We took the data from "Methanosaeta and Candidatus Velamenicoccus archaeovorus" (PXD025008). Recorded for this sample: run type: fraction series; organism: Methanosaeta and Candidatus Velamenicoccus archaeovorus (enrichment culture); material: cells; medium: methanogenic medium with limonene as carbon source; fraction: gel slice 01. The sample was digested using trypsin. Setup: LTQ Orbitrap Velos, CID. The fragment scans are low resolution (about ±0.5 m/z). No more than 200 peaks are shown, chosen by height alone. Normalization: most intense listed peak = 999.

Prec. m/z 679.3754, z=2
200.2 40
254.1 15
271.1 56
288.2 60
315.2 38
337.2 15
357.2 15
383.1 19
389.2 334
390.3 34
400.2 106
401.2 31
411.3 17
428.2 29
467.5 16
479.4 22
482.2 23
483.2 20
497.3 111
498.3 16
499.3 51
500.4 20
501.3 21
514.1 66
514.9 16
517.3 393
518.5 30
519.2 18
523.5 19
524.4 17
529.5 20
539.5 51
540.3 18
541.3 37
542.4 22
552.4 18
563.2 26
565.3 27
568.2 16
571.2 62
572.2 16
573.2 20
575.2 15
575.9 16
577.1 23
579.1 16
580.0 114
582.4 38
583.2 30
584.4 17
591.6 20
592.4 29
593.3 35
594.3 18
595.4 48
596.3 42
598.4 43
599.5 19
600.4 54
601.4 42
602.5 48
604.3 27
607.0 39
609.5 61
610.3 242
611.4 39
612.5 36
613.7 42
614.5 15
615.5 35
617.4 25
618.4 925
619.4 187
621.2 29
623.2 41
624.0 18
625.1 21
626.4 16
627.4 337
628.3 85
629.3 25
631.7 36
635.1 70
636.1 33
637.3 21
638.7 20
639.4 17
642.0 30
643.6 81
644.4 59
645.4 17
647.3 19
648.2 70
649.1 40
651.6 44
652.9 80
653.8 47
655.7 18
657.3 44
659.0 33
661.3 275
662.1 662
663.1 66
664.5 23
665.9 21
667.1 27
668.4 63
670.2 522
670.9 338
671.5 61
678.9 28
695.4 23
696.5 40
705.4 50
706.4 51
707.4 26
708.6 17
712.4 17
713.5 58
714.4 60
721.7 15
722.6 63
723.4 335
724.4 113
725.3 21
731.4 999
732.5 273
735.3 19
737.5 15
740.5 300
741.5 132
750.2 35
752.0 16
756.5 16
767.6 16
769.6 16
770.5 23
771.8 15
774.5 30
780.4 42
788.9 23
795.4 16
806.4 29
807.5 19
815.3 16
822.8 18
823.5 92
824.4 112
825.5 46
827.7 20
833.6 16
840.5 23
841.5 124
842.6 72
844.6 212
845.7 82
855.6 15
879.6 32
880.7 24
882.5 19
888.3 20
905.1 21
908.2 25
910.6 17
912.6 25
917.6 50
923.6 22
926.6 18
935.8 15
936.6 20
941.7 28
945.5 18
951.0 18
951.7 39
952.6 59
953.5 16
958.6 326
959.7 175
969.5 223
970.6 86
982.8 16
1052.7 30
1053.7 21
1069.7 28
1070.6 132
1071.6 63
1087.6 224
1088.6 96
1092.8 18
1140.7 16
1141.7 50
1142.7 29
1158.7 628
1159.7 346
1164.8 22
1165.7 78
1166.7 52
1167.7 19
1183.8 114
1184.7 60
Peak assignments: y2 288.2; y3 389.2; y4 517.3; y5 618.4; y6 731.4; y7 844.6; y8 958.6; y9 1087.6; y10 1158.7; y10(2+) 580.0; b2 200.2; b4 400.2; b6 627.4; b7 740.5; b8 841.5; b9 969.5; b10 1070.6; b11 1183.8; y4-H2O 499.3; y6-H2O 713.5; y6-NH3 714.4; b5-NH3 497.3; b6-NH3 610.3; b7-NH3 723.4; b8-H2O 823.5; b8-NH3 824.4; b9-NH3 952.6; b11-H2O 1165.7; parent-H2O(2+) 670.2; y3 M+1 390.3; b4 M+1 401.2; b5-NH3 M+1 498.3; y4-H2O M+1 500.4; y4 M+1 518.5; b6-NH3 M+1 611.4; y5 M+1 619.4; b6 M+1 628.3; b7-NH3 M+1 724.4; y6 M+1 732.5; b7 M+1 741.5; b8-NH3 M+1 825.5; b8 M+1 842.6; y7 M+1 845.7; b9-NH3 M+1 953.5; y8 M+1 959.7; b9 M+1 970.6; b10 M+1 1071.6; y9 M+1 1088.6; y10 M+1 1159.7; b11 M+1 1184.7
Leading candidate: AQAENLLTQTLR (firm)
PTMs: none
Explained intensity: 63%
Cleavages seen: 10 of 11
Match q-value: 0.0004
Measured neutral mass: 1356.736 Da
Stretches of unproven order: A1-Q2